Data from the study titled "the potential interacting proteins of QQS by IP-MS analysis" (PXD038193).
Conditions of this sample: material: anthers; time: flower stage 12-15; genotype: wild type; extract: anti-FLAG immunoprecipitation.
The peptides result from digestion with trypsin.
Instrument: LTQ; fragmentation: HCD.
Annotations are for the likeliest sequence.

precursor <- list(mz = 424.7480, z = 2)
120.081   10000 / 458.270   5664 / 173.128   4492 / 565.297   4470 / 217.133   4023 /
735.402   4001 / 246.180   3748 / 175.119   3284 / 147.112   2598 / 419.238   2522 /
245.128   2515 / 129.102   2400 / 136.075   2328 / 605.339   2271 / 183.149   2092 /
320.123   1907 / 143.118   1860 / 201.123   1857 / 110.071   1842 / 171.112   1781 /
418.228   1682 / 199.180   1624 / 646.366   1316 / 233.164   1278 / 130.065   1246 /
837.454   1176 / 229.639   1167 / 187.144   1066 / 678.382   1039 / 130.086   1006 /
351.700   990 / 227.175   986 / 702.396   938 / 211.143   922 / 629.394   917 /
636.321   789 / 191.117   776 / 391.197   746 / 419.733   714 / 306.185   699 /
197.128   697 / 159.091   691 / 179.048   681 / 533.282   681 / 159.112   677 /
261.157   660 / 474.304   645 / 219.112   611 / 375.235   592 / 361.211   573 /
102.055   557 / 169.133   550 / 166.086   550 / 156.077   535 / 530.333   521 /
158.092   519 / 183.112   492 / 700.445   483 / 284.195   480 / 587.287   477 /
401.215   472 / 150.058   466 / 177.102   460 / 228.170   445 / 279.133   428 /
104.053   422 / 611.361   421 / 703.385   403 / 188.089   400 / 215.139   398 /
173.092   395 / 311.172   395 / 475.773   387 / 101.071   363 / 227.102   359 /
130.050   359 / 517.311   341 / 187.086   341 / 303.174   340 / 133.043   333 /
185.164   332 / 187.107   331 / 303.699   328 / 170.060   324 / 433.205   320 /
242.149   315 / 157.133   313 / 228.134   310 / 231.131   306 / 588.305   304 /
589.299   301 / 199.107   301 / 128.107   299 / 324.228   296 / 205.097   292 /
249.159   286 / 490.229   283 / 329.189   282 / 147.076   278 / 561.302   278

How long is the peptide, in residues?
8 residues in total.

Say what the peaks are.
y1 = 147.112, y2 = 246.180, y3 = 361.211, y4 = 418.228, y5 = 565.297, y6 = 678.382, y7 = 735.402, b2 = 171.112, b3 = 284.195, y1-H2O = 129.102, y1-NH3 = 130.086, y2-H2O = 228.170, a2 = 143.118, int. FGD = 320.123, int. IFGD = 433.205, immonium F = 120.081

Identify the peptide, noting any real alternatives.
LGIFGDVK 99%